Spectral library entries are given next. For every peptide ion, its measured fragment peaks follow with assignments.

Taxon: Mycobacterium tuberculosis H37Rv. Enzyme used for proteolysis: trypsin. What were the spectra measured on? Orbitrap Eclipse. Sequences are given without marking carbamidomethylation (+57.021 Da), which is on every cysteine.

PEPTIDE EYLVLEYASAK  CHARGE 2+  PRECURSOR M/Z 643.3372
110.0712:10%, 120.0807:12%, 128.0704:11%, 129.1021:16% = y1-H2O, 136.0756:40% = imm(Y), 147.1129:12% = y1, 157.1332:32%, 175.1189:19%, 181.6545:13%, 185.1649:21%
200.1395:24% = y2-H2O, 201.1233:9% = y2-NH3, 213.1600:10%, 226.1189:8%, 226.1561:10%, 244.1660:46%, 247.1088:20%, 251.1503:9%, 261.1240:10%, 263.0704:16%
265.1187:73% = a2, 275.1026:13% = b2-H2O, 293.1140:45% = b2, 305.1830:21% = y3, 334.1778:10%, 360.1922:14%, 376.1548:13%, 376.2212:16% = y4, 388.1880:29% = b3-H2O, 389.1157:8%
406.1981:24% = b3, 407.2064:9%, 523.7699:9%, 539.2855:25% = y5, 563.3212:13%, 587.6076:8%, 594.2902:23%, 635.3218:7%, 636.3170:9%, 649.3418:28%
662.3130:12%, 668.3270:41% = y6, 685.3951:8%, 752.8290:8%, 767.4792:79%, 781.4113:100% = y7, 812.4072:36%, 821.3556:31%, 834.4409:8%, 877.9012:20%
880.4819:47% = y8, 883.4420:32%, 924.4263:15%, 927.5203:8%, 933.4485:13%, 934.4394:13%, 954.4766:23%, 958.5024:7%, 967.6076:7%, 993.5615:30% = y9
1007.9770:19%, 1052.4836:11%, 1174.5543:9%, 1181.5283:8%
Confidence in the match: very strong, 99%

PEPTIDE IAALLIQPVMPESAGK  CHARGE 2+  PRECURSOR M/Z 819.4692
119.0489:7%, 120.0804:13%, 136.0754:8%, 157.1331:8% = a2, 175.1186:10%, 181.6635:15%, 185.1283:14% = b2, 199.1077:7% = int(PE-CO), 199.1801:11% = int(LL-CO), 211.1435:9%
226.1183:48% = int(QP), 227.1028:9% = int(PE), 227.1750:9% = int(LL), 256.1655:56% = b3, 298.2129:15% = int(ALL), 325.1872:21% = int(QPV), 341.1456:23%, 341.2552:18% = a4, 362.2044:8% = y4, 369.2502:69% = b4
411.2972:11% = int(ALLI), 437.3116:11%, 451.2184:8%, 454.2298:9%, 454.3409:13% = a5, 459.2471:9%, 482.3343:42% = b5, 571.2750:8% = y6-NH3, 588.3004:63% = y6, 589.3108:10%
706.8954:15%, 719.3400:18% = y7, 804.8881:17%, 810.9048:8%, 844.4091:7%, 853.4112:75%, 900.5171:49%, 915.4611:100% = y9, 954.5153:34%, 963.4998:8%
965.0202:10%, 989.5280:8%, 990.5366:9%, 1001.5607:17%, 1008.5301:7%, 1025.5070:13% = y10-H2O, 1026.4960:48% = y10-NH3, 1043.5243:18% = y10, 1052.5801:7%, 1055.5736:12%
1087.5656:7%, 1088.5946:58%, 1103.6221:8%, 1139.6685:8%, 1149.5651:7%, 1156.6047:32% = y11, 1182.6328:8%, 1183.6294:10%, 1185.5936:8%, 1187.6624:32%
1253.6626:8%, 1269.6903:11% = y12, 1380.7567:9%, 1412.7722:8%
Confidence in the match: very strong, 99%